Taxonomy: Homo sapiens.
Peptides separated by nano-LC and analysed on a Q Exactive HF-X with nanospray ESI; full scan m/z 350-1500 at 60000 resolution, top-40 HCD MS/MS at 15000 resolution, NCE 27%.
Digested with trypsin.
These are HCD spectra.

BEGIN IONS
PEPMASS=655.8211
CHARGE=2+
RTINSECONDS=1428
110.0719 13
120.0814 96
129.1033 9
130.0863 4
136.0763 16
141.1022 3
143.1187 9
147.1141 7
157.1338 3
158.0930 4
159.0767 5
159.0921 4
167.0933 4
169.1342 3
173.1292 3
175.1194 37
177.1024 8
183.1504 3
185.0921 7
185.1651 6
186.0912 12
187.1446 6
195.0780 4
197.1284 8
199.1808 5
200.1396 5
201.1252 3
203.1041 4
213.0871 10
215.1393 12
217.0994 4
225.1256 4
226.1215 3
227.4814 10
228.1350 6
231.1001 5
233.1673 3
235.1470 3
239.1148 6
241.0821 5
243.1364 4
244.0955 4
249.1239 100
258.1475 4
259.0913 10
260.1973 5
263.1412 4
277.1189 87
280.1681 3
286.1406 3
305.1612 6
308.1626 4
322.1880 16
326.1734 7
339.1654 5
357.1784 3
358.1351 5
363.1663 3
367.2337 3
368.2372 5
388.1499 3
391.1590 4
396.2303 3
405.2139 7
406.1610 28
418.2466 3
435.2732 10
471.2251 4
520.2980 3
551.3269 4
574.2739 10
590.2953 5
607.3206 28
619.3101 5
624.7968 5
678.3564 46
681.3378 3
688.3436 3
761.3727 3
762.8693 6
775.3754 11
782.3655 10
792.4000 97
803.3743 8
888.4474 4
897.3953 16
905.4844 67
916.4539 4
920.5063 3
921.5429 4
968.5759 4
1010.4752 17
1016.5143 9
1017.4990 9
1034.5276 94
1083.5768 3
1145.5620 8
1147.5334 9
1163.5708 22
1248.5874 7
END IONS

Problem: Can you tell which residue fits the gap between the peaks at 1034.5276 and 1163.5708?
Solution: A difference of 129.0432 is observed; it matches glutamate (E), residue mass 129.0426.

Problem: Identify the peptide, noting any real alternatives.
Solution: FEELNAD[Carbamidomethyl]LFR
Reliability: probable

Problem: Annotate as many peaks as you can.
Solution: 120.0814 (imm(F)) | 158.0930 (y1-NH3) | 175.1194 (y1) | 200.1396 (int LN-CO) | 215.1393 (int EL-CO) | 225.1256 (int EL-H2O) | 228.1350 (int LN) | 231.1001 (int EE-CO) | 241.0821 (int EE-H2O) | 243.1364 (int EL) | 244.0955 (int AD[Carbamidomethyl]) | 249.1239 (a2) | 258.1475 (int D[Carbamidomethyl]L-CO) | 259.0913 (int EE) | 277.1189 (b2) | 286.1406 (int D[Carbamidomethyl]L) | 305.1612 (y2-NH3) | 322.1880 (y2) | 339.1654 (int ELN-H2O) | 357.1784 (int ELN) | 358.1351 (int NAD[Carbamidomethyl]) | 388.1499 (b3-H2O) | 406.1610 (b3) | 418.2466 (y3-NH3) | 435.2732 (y3) | 590.2953 (y4-NH3) | 607.3206 (y4) | 678.3564 (y5) | 775.3754 (y6-NH3) | 792.4000 (y6) | 905.4844 (y7) | 1016.5143 (y8-H2O) | 1017.4990 (y8-NH3) | 1034.5276 (y8) | 1145.5620 (y9-H2O) | 1163.5708 (y9)

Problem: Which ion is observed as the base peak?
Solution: m/z 249.1239 represents a2, namely the first 2 residues (FE), charge 1+, minus CO.

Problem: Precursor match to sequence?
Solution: With a calculated m/z of 655.8224, the error comes to -2.0 ppm.

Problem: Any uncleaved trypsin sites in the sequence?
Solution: None were missed.